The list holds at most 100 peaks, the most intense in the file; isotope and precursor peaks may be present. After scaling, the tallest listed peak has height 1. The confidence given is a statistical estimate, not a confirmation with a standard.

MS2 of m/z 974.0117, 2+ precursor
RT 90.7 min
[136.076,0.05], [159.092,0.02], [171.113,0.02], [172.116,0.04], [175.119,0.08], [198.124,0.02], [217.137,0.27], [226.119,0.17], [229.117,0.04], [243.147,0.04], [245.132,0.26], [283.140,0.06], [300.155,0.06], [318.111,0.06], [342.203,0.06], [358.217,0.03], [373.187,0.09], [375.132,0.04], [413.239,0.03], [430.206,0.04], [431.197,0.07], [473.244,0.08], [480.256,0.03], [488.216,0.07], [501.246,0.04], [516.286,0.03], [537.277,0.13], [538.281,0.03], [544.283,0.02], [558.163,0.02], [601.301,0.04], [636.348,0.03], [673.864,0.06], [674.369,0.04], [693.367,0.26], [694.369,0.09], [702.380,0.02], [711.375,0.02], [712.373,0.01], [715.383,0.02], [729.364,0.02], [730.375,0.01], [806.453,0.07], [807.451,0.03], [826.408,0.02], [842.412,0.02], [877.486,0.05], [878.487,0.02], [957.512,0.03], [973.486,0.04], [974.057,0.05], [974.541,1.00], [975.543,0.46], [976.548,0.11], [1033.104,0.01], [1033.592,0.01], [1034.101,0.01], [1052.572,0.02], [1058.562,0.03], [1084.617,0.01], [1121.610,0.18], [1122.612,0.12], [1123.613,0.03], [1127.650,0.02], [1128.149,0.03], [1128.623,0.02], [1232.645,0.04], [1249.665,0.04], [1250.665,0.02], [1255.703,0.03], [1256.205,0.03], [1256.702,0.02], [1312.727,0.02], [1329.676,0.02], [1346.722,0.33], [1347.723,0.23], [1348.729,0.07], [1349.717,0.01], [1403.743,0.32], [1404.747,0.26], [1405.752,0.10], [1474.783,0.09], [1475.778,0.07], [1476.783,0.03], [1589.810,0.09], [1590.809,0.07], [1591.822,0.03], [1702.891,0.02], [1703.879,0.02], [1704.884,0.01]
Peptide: MLLDAGPQFPAIGVGSFAR
Reliability: secure, 99%
PTMs: none; Formula: C89H139N23O24S; Share of listed intensity explained: 64%; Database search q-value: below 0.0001; Protein: Zinc finger protein ZIC 2 (Zic2, Q62520); Protein positions: 1-19; Organism: Mus musculus
Annotation: internal-IG = 171.11 | y1 = 175.12 | internal-PQ-28 = 198.12 | a2 = 217.14 | internal-PQ = 226.12 | internal-LD = 229.12 | b2 = 245.13 | internal-GPQ = 283.14 | internal-LDA = 300.16 | internal-LLD = 342.20 | b3 = 358.22 | internal-PQF = 373.19 | internal-LLDA = 413.24 | internal-GPQF = 430.21 | b4 = 473.24 | y4 = 480.26 | a5 = 516.29 | y5 = 537.28 | y5 iso1 = 538.28 | b5 = 544.28 | b6 = 601.30 | y6 = 636.35 | y13(2+) = 673.86 | y13(2+) iso1 = 674.37 | y7 = 693.37 | y7 iso1 = 694.37 | y14(2+) = 702.38 | y8 = 806.45 | y8 iso1 = 807.45 | b8 = 826.41 | y9 = 877.49 | y9 iso1 = 878.49 | y10-17 = 957.51 | y11 = 1121.61 | y11 iso1 = 1122.61 | y11 iso2 = 1123.61 | y12-17 = 1232.65 | y12 = 1249.67 | y12 iso1 = 1250.67 | y13 = 1346.72 | y13 iso1 = 1347.72 | y13 iso2 = 1348.73 | y14 = 1403.74 | y14 iso1 = 1404.75 | y14 iso2 = 1405.75 | y15 = 1474.78 | y15 iso1 = 1475.78 | y15 iso2 = 1476.78 | y16 = 1589.81 | y16 iso1 = 1590.81 | y16 iso2 = 1591.82 | y17 = 1702.89

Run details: Derived from Mus musculus. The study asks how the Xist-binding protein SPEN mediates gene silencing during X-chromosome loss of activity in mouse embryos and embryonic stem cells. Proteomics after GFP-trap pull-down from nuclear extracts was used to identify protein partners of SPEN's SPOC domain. Sample details: material: nuclear extract; extract: GFP-trap immunoprecipitate. The proteins had been digested by trypsin. Instrument: Q Exactive HF-X (fragmentation by HCD).